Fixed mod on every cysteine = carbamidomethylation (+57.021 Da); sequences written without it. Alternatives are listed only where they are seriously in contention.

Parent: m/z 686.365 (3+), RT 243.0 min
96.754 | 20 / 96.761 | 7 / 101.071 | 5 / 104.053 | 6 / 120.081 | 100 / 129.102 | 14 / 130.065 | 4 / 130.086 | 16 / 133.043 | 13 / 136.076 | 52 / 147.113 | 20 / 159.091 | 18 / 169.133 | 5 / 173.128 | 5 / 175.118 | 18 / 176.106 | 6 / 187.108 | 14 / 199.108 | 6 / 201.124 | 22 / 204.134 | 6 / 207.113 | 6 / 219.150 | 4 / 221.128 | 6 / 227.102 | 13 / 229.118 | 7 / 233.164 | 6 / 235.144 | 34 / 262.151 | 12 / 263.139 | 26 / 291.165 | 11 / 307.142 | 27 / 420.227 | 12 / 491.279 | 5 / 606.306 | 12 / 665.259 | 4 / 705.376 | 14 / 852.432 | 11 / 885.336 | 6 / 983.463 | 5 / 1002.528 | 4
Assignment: IPHQLFINNQFVDSISGK (confidence 90%)
Chemical formula: C94H145N25O27 | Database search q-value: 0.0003 | Measured neutral mass: 2056.073 Da
Fragment annotation: 101.07 = Imm-Q | 120.08 = Imm-F | 129.10 = y1-H2O | 130.09 = y1-NH3 | 147.11 = y1 | 187.11 = y2-NH3 | 204.13 = y2 | 291.17 = y3 | 491.28 = y5 | 606.31 = y6 | 705.38 = y7

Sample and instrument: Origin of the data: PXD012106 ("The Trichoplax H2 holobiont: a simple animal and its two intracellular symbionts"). Sampled organism(s): Trichoplax sp. H2. Recorded for this sample: material: whole animals. Protein cleavage by trypsin. Which instrument and fragmentation? Q Exactive and HCD.